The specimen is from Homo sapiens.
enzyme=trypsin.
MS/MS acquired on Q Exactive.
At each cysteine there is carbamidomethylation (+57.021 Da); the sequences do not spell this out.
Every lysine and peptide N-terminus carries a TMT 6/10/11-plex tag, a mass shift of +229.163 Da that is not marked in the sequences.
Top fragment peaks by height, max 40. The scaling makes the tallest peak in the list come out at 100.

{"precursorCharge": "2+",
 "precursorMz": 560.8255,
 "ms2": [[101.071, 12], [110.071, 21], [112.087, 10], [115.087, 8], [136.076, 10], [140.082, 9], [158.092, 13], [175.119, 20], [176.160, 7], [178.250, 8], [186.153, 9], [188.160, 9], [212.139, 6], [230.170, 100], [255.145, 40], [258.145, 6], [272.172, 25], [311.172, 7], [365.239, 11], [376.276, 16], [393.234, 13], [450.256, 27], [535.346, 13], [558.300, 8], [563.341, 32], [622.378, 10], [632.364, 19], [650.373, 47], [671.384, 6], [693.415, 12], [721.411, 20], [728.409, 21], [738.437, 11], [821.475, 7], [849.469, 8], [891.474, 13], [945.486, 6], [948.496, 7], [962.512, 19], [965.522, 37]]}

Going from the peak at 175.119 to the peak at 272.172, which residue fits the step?
Peak-to-peak difference 97.053; matches proline (P), residue mass 97.053.

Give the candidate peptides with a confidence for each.
YGLSAQPR
Confidence: good, 90%

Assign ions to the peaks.
101.071 [immonium Q] | 112.087 [immonium R-NH3] | 136.076 [immonium Y] | 158.092 [y1-NH3] | 175.119 [y1] | 230.170 [tag ion] | 255.145 [y2-NH3] | 258.145 [internal GLS] | 272.172 [y2] | 365.239 [a1] | 393.234 [b1] | 450.256 [b2] | 535.346 [a3] | 558.300 [y5] | 563.341 [b3] | 622.378 [a4] | 632.364 [b4-H2O] | 650.373 [b4] | 671.384 [y6] | 693.415 [a5] | 721.411 [b5] | 728.409 [y7] | 821.475 [a6] | 849.469 [b6]

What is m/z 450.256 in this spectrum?
mz=450.256; ion=b2; description=the first 2 residues (YG), charge 1+

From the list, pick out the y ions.
y1, y2, y5, y6 and y7.

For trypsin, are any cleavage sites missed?
Count: 0.

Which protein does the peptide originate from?
Elongator complex protein 3 (ELP3, Q9H9T3), residues 49 to 56.